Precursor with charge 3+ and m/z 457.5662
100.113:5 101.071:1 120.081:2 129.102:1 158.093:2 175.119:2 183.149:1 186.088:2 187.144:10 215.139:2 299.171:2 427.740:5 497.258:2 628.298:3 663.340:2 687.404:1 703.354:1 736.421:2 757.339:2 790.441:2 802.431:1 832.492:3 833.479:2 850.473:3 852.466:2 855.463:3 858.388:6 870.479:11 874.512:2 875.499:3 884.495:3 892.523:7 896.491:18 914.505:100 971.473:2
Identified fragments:
m/z 175.12: y1
m/z 497.26: y4
m/z 628.30: y5
m/z 757.34: y6
m/z 858.39: y7
m/z 971.47: y8
m/z 215.14: b2
m/z 158.09: y1-NH3
m/z 187.14: a2
m/z 101.07: Q immonium
Interpretation: TLNALTEMGQHR
Estimated probability: 0.90
PTMs: none
Elemental formula: C56H95N19O19S
Share of listed intensity explained: 15%
Protein match: DUF2070 domain-containing protein (NCAV_0774, A0A2K5AQQ2)
Position in protein: 404-415
Protein's organism: Candidatus Nitrosocaldus
Measured neutral mass: 1369.677 Da

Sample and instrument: The specimen is from Candidatus Nitrosocaldus cavascurensis. Sample conditions: material: cell membrane fraction; medium: freshwater medium with 1 mM ammonium chloride and 1 mM pyruvate; setting: bioreactor batch culture at 68 °C, pH 7.0; extract: n-dodecyl-beta-D-maltoside solubilized membrane proteins, blue-native PAGE gel bands. Proteins were proteolysed with trypsin. Note that the instrument was Q Exactive HF. Multiply charged fragments may be listed at their singly charged m/z, since the data were charge-deconvoluted.